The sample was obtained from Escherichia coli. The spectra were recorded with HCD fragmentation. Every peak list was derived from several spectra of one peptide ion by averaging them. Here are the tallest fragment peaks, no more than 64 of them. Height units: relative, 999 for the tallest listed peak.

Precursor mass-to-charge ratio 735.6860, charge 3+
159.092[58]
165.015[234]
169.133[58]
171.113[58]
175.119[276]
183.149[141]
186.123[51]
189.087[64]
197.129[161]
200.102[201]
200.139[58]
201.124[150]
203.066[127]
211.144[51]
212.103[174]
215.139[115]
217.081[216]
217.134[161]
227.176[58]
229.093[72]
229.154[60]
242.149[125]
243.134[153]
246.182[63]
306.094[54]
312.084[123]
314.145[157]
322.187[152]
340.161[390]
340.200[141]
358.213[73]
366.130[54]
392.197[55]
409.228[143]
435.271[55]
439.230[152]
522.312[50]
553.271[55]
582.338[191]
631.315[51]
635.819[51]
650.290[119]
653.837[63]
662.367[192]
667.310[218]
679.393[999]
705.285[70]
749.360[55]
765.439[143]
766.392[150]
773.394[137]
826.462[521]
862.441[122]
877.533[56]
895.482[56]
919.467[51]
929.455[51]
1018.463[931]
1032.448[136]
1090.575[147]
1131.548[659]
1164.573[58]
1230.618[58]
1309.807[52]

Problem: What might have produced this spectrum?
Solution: SDYPNQVNNVLC[+31.9898]FPFIFR (prob. 99%)

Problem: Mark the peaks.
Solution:
175.119	y1
203.066	b2
322.187	y2
340.161	int PNQ
340.200	y5^2+
358.213	int PFI
366.130	b3
392.197	int FPF
435.271	y3
439.230	int PNQV
553.271	int PNQVN
582.338	y4
635.819	y10-NH3^2+
662.367	y5-NH3
667.310	int PNQVNN
679.393	y5
705.285	b6
826.462	y6
1032.448	b9

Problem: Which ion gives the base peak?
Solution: The peak at m/z 679.393 belongs to y5, i.e. the last 5 residues (PFIFR), charge 1+.

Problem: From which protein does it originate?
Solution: NADP-dependent malic enzyme (maeB, P76558), residues 312 to 329.

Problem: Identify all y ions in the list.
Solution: y1, y2, y3, y4, y5 and y6.

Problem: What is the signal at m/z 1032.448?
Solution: m/z 1032.448 is due to b9, that is, the first 9 residues (SDYPNQVNN), charge 1+.